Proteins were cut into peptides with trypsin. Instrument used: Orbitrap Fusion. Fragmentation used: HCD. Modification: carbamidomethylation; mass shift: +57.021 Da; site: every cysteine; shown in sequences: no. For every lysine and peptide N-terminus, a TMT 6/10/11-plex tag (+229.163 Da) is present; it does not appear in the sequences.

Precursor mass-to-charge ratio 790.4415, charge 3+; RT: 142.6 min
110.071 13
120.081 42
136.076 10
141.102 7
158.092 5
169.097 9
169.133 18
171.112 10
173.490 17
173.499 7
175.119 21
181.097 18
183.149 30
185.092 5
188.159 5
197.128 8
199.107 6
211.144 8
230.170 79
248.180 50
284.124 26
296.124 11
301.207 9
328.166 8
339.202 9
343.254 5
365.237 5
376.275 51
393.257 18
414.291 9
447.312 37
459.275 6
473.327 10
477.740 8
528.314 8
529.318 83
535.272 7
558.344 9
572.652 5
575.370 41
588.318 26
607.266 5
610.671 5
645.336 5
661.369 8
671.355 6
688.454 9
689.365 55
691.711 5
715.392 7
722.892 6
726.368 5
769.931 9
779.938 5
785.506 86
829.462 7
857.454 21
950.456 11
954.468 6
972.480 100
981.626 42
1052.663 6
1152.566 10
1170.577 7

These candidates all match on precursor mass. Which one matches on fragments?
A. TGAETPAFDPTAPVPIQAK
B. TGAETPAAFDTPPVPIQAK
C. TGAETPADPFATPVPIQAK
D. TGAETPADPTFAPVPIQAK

Candidate D.

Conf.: 99%
Fragment ions: 120.081 [imm F], 141.102 [int(PA-CO)], 169.097 [int(PA)], 169.133 [int(PV-CO)], 171.112 [int(TP-CO)], 181.097 [int(TP-H2O)], 183.149 [int(PI-CO)], 197.128 [int(PV)], 199.107 [int(TP)], 211.144 [int(PI)], 230.170 [intact tag], 284.124 [int(PAD)], 339.202 [int(PIQ)], 376.275 [y1], 393.257 [y5^2], 447.312 [y2], 459.275 [b3], 558.344 [y3-NH3], 575.370 [y3], 588.318 [b4], 661.369 [a5], 671.355 [b5-H2O], 688.454 [y4], 689.365 [b5], 785.506 [y5], 829.462 [a7], 857.454 [b7], 954.468 [b8-H2O], 972.480 [b8], 981.626 [y7], 1052.663 [y8], 1152.566 [b10-H2O], 1170.577 [b10]